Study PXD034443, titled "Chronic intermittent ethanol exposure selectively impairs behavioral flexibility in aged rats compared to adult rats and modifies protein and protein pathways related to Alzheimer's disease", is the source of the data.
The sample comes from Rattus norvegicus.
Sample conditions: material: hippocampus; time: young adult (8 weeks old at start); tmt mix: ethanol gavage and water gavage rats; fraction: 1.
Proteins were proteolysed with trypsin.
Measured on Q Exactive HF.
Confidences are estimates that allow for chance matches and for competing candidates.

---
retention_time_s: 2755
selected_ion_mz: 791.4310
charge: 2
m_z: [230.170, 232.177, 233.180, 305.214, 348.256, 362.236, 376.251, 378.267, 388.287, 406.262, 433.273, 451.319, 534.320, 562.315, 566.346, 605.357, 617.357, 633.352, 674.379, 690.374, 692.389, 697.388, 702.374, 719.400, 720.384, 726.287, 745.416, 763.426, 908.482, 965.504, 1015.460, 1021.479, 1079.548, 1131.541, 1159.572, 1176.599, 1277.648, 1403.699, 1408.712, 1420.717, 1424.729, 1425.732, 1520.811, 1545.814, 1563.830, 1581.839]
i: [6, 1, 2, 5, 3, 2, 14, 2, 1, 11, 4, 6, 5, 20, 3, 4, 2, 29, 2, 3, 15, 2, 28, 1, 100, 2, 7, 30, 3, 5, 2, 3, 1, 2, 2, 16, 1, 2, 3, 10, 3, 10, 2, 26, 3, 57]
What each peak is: 305.214 -> whole tag | 378.267 -> a1 | 406.262 -> b1 | 451.319 -> y1 | 566.346 -> y2 | 617.357 -> b3 | 674.379 -> b4 | 697.388 -> y3 | 908.482 -> y5 | 965.504 -> y6 | 1079.548 -> y7 | 1131.541 -> b8 | 1159.572 -> y8-NH3 | 1176.599 -> y8
Best candidate: (+304.21)-TPNGPNMDK(+304.21)
Estimated confidence: 90%
Close rivals: none in contention
PTMs: a TMTpro tag on the N-terminus and a TMTpro tag on K9
Chemical formula: C55[13C]14H114N14[15N]4O21S
Theoretical neutral mass: 1580.8478 Da
Intensity explained: 14%
Cleavages seen: 7 of 8
Protein: Heat shock protein 105 kDa (Hsph1, Q66HA8)
Protein's organism: Rattus norvegicus
Observed mass: 1580.847 Da
Order taken from the database: P5-N6